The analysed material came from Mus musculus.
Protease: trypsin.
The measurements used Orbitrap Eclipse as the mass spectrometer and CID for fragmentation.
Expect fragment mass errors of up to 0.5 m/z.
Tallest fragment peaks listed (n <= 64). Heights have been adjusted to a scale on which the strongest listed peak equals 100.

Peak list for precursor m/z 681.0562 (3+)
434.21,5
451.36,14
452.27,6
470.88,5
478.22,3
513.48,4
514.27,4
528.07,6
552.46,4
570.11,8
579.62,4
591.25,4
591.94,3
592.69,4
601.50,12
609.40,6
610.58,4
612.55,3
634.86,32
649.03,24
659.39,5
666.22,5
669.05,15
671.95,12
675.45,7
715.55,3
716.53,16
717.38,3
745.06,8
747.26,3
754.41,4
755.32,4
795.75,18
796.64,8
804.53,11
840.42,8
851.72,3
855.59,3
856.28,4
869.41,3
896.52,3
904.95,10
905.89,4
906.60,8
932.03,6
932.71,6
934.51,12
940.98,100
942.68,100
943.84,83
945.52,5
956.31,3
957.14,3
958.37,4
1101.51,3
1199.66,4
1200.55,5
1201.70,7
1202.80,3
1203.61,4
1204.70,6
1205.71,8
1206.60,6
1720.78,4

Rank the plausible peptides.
{"[+304.2071]-ENYEFNGK[+304.2071]K[+304.2071]": "99%"}

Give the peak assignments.
940.98: y3
795.75: b8^2 or y8-H2O^2
451.36: y1
601.50: y5^2
804.53: y8^2
840.42: b4
1201.70: y5
528.07: y4^2
470.88: y3^2
434.21: b1
666.22: y6^2
1101.51: b6
1202.80: y5+i

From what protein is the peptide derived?
Long-chain fatty acid transport protein 2 (Slc27a2, O35488), residues 533 to 541.

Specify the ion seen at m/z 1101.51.
The signal at m/z 1101.51 is annotated b6: the first 6 residues (ENYEFN), charge 1+.

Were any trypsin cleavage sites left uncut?
1 missed: after K8.